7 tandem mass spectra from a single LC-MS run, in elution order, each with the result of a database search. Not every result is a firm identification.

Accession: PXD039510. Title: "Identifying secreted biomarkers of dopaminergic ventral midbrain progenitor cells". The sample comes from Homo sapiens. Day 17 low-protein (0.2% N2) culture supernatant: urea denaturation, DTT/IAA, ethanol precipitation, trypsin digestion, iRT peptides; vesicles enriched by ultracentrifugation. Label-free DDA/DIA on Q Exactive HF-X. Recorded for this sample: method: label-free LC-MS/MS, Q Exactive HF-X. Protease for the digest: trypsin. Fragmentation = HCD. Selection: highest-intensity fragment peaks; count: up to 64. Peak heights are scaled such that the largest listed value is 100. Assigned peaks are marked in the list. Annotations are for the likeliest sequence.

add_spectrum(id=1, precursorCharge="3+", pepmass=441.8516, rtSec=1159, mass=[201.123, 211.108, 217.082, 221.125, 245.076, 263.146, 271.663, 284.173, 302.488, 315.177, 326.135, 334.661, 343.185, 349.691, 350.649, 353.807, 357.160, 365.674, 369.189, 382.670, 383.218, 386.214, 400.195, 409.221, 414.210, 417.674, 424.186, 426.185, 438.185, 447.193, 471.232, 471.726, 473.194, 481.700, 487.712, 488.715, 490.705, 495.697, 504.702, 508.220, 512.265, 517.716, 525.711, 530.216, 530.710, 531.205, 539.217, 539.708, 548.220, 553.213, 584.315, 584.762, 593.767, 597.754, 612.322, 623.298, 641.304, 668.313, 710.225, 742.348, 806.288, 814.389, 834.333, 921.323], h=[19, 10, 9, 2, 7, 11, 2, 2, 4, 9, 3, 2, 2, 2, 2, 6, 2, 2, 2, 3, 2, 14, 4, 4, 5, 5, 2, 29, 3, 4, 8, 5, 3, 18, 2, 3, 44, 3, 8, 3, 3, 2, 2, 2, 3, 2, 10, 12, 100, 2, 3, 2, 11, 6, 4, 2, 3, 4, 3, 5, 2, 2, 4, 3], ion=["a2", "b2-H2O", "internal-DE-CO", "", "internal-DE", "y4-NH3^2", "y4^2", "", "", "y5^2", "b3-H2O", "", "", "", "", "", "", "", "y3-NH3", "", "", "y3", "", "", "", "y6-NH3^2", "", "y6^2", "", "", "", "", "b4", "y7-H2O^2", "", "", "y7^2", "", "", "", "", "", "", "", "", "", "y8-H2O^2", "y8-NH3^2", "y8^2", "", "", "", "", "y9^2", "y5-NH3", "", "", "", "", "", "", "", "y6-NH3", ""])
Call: EVDEC[Cysteinyl]SRPNR
Match probability: 0.90
Modifications: cysteinylation on C5 | Protein's organism: Homo sapiens

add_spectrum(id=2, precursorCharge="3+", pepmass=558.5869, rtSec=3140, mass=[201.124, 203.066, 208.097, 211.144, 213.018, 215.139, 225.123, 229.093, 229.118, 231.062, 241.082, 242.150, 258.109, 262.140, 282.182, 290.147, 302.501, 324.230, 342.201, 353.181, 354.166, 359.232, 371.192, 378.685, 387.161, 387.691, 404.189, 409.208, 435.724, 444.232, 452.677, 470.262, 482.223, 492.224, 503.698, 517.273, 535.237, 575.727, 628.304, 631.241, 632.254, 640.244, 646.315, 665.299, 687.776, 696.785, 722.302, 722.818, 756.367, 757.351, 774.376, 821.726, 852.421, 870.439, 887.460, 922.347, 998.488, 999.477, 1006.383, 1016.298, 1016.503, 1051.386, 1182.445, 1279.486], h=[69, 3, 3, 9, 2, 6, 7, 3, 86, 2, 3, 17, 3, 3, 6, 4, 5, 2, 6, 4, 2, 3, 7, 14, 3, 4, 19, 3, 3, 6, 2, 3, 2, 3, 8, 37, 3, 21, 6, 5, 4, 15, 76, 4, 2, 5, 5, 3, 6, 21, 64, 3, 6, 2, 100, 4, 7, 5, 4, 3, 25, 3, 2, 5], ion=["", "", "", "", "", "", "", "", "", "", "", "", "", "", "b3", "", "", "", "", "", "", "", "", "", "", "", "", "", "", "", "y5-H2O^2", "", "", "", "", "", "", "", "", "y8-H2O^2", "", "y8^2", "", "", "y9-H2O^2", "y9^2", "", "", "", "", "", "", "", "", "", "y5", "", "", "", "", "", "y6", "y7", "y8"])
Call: APLIPMEHC[Glutathione]TTR
Match probability: 0.35

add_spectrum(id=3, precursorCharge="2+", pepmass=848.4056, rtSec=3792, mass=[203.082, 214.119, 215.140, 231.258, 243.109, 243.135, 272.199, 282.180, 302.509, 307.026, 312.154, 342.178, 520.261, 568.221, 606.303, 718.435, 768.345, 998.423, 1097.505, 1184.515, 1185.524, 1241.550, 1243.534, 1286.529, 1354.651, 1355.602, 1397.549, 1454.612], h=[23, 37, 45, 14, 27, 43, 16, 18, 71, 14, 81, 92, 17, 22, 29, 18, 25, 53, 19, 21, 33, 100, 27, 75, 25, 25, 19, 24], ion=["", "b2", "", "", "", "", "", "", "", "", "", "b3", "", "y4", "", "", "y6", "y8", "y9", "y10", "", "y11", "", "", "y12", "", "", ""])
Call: VNQIGSVTESLQAC[Cysteinyl]K
Match probability: 0.75
Alternative assignments: VNQIGSVTESIQAC[Cysteinyl]K (0.15)

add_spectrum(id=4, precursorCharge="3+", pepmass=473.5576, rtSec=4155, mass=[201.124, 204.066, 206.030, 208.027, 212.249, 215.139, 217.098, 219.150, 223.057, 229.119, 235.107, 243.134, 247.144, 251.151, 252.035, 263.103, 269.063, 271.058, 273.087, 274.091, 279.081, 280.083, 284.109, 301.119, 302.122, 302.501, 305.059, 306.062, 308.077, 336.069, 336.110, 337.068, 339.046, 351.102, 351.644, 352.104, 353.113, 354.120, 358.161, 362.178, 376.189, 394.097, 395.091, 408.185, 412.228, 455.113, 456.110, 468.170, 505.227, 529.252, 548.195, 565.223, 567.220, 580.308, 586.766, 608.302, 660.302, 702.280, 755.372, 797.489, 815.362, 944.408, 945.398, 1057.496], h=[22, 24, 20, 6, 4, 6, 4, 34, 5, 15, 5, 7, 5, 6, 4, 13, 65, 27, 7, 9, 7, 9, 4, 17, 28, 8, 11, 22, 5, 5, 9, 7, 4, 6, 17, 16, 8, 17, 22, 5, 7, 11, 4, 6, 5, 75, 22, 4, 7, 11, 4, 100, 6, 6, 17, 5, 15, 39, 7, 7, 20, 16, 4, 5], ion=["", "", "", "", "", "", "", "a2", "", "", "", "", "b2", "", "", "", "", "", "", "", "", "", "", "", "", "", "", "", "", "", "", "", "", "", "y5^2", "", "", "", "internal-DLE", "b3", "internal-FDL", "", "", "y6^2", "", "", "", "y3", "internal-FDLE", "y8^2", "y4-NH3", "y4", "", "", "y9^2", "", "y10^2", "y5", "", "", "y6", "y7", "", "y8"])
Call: VFDLELHPAC[Cysteinyl]R
Match probability: 0.85
Modifications: cysteinylation on C10 | Protein's organism: Homo sapiens

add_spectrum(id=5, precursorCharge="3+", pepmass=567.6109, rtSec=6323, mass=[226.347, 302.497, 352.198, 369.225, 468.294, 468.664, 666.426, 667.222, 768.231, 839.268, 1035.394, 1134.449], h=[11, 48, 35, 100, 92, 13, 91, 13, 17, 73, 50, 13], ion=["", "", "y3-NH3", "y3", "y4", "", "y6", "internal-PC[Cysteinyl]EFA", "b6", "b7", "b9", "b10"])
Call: DGPC[Cysteinyl]EFAPVVVVPPR
Match probability: 0.35

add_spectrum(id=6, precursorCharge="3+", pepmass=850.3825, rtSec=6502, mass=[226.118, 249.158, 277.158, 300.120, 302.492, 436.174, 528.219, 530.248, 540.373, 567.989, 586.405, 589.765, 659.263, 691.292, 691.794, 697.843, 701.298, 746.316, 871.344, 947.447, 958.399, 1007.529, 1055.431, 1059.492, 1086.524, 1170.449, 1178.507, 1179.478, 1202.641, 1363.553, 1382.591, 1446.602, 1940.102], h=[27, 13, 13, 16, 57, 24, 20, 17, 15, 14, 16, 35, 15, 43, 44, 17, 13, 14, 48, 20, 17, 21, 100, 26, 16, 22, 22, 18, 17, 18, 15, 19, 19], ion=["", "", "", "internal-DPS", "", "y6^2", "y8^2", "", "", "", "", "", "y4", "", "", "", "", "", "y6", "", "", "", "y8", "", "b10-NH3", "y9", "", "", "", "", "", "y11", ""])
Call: FNSPTTQDLVYIDPSPDYC[Cysteinyl]VR
Match probability: 0.35

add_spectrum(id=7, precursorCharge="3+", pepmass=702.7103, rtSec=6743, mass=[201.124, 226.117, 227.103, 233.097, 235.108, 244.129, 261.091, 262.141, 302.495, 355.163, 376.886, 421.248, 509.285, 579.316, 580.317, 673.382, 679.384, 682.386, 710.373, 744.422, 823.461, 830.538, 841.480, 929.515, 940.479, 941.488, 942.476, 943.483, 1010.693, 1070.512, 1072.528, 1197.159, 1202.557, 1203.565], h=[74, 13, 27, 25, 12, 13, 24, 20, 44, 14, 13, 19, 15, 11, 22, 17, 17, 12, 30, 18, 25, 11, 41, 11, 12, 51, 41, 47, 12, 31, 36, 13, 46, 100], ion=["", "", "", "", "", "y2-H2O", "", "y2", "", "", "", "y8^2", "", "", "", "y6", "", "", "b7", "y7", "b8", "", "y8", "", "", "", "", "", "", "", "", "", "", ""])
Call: LPEAEGLLPEQSPAGLLQDK selected as M+1
Match probability: 0.90
Modifications: none | Protein's organism: Homo sapiens